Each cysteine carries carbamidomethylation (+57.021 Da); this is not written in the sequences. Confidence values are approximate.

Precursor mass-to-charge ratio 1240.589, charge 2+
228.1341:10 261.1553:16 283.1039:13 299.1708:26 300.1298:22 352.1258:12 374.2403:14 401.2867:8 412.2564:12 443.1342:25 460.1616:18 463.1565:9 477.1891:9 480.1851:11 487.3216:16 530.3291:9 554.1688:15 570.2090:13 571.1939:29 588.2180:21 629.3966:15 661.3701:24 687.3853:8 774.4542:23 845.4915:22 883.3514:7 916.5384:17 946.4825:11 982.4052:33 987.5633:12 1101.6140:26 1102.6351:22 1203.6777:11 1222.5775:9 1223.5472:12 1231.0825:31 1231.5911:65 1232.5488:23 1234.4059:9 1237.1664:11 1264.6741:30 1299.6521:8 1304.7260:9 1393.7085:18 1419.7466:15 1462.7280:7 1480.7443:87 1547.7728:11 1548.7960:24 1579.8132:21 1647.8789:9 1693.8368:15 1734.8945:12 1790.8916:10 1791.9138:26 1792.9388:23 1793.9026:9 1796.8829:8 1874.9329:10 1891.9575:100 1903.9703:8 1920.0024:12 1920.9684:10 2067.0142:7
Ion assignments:
283.1039: b3-NH3
300.1298: b3
401.2867: y3
443.1342: b4-NH3
460.1616: b4
530.3291: y4
570.2090: b5-H2O
571.1939: b5-NH3
588.2180: b5
661.3701: y5
774.4542: y6
845.4915: y7
946.4825: y17++
982.4052: b9-NH3
987.5633: y9
1101.6140: y10
1231.0825: p-H2O++
1231.5911: p-H2O++ iso1
1264.6741: y11
1393.7085: y12
1462.7280: y13-H2O
1480.7443: y13
1579.8132: y14
1874.9329: y17-NH3
1891.9575: y17
ID: QGNCQPTNVSEYNAAALMELLR at M+1 (fairly high)
Theoretical neutral mass: 2478.1631 Da; Taxon: Homo sapiens

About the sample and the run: This one is from Homo sapiens. Enzyme: trypsin. The fragments were produced by HCD.